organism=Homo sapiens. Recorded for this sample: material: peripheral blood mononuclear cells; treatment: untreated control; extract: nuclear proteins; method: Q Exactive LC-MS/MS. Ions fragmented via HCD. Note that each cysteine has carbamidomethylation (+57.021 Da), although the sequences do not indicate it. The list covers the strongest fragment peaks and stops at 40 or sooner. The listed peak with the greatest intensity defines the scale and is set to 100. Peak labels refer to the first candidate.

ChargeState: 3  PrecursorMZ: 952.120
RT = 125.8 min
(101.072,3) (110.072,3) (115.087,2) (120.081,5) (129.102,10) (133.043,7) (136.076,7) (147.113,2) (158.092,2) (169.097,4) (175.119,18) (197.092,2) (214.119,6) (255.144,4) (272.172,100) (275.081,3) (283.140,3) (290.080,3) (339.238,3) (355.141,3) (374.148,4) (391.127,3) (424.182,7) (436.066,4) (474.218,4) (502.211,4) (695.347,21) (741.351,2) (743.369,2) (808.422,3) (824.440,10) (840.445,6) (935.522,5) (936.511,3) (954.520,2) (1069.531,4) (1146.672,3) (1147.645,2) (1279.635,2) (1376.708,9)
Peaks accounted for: [(101.072, "Imm-Q"), (120.081, "Imm-F"), (133.043, "Imm-C(cam)"), (158.092, "y1-NH3"), (175.119, "y1"), (197.092, "b2-NH3"), (214.119, "b2"), (255.144, "y2-NH3"), (272.172, "y2"), (275.081, "internal-NC"), (290.080, "internal-CE"), (339.238, "internal-PLK"), (355.141, "internal-PPC"), (374.148, "b3"), (391.127, "internal-CET"), (424.182, "internal-PPND"), (502.211, "internal-PPCF"), (695.347, "y6"), (808.422, "y7"), (824.440, "y14²⁺"), (936.511, "y8"), (1146.672, "y10")]
Match: VNCETSCVQQPPCFPLKIPPNDPR at M+1 (moderate, 80%); else something unlisted (very weak, 20%)
Neutral mass: 2853.338 Da (M+1 peak)